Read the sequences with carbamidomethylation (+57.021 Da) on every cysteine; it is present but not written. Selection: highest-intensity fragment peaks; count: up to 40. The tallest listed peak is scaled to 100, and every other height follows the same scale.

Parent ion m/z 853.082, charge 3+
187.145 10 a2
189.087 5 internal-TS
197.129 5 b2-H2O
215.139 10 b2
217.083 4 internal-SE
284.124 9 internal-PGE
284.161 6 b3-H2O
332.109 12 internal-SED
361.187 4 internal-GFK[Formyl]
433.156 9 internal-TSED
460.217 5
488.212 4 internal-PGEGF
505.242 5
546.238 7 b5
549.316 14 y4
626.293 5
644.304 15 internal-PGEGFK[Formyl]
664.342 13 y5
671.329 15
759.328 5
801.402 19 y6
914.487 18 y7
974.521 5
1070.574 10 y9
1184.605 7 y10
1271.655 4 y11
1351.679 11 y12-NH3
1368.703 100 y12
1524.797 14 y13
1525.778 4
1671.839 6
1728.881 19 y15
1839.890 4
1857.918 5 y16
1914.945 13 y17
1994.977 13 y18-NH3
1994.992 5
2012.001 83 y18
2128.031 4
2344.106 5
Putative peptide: ITSEDPGEGFK[Formyl]PSNGVLHDLNFR
Match probability: 0.90
Monoisotopic mass: 2556.2245 Da | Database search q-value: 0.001 | From protein: Biotin carboxylase (SMACR_09567, A0A8S8ZG96) | Residues: 451-473 | Observed mass: 2556.224 Da

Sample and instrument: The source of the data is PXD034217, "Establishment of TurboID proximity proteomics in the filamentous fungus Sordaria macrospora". The biological source of the sample is Sordaria macrospora. The sample: material: mycelium; medium: Sordaria Westergaard's medium with 50 nM biotin and 40 mg/L arginine; time: 4 days growth; treatment: biotin boost 10 µM, 30 min; extract: biotin affinity purification (Strep-Tactin). Digestion enzyme: trypsin. Tandem mass spectra were obtained on Q Exactive HF. The peak lists were processed by MaxQuant, which moves fragments of known charge to their 1+ m/z.